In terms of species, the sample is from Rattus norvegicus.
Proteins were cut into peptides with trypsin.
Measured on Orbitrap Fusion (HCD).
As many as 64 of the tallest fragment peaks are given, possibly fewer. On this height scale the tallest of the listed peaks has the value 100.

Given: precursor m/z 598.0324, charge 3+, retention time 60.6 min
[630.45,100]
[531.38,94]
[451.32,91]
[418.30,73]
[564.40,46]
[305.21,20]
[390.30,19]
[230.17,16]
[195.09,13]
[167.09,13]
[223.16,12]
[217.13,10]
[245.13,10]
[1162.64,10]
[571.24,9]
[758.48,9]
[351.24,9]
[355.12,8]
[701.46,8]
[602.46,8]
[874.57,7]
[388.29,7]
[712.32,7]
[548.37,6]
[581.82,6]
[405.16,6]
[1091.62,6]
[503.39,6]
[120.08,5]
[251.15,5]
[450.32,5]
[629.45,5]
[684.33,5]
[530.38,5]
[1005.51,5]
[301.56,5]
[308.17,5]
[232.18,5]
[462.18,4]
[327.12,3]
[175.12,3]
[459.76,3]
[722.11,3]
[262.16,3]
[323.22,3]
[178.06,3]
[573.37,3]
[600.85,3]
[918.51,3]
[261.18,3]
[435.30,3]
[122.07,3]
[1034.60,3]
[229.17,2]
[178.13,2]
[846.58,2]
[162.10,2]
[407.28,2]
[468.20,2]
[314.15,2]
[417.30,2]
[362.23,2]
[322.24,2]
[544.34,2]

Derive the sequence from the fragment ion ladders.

Taking the precursor at m/z 598.0324 with its charge of 3+, we get a neutral mass of 1791.075 Da.

Starting from water plus a proton (19.018), the y series reads from the C-terminus:
y1 451.32: +432.30 = K(+304.21)
y2 564.40: +113.08 = L/I
y3 701.46: +137.06 = H
y4 758.48: +57.02 = G
y5 918.51: +160.03 = C(+57.02)
y7 1162.64: +244.13 = a gap that may be F + P, or L/I + M (this step gives no order)
MH+ minus the last y ion: 629.44 = an open gap

b series read N-terminus first; origin at a proton (1.007):
b1 418.30: +417.29 = L/I with the terminal +304.21
b2 531.38: +113.08 = L/I
b3 630.45: +99.07 = V
b5 874.57: +244.12 = a gap that may be F + P, or L/I + M (this step gives no order)
b6 1034.60: +160.03 = C(+57.02)
b7 1091.62: +57.02 = G
Taking water and the last b ion from MH+ leaves 682.45 = an open gap

Together the steps give (+304.21)-LLV[gap 244.12]C(+57.02)GHLK(+304.21), with each open stretch written as its mass. Read L as L or I.

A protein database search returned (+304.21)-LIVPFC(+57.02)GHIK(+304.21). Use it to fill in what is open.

Gap 244.12 -> PF (244.121)
Its calculated mass is 1791.073 Da, and the precursor gives 1791.075.

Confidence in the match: near certain, 99%
Annotated peaks:
451.32	y1
564.40	y2
701.46	y3
351.24	y3^2
758.48	y4
918.51	y5
459.76	y5^2
1162.64	y7
581.82	y7^2
418.30	b1
531.38	b2
630.45	b3
874.57	b5
1034.60	b6
1091.62	b7
390.30	a1
503.39	a2
602.46	a3
846.58	a5
167.09	internal GH-CO
195.09	internal GH
217.13	internal PF-CO
223.16	internal HI-CO
245.13	internal PF
251.15	internal HI
308.17	internal GHI
355.12	internal C(+57.02)GH
405.16	internal PFC(+57.02)
462.18	internal PFC(+57.02)G
468.20	internal C(+57.02)GHI
712.32	internal PFC(+57.02)GHI
120.08	immonium F
305.21	tag ion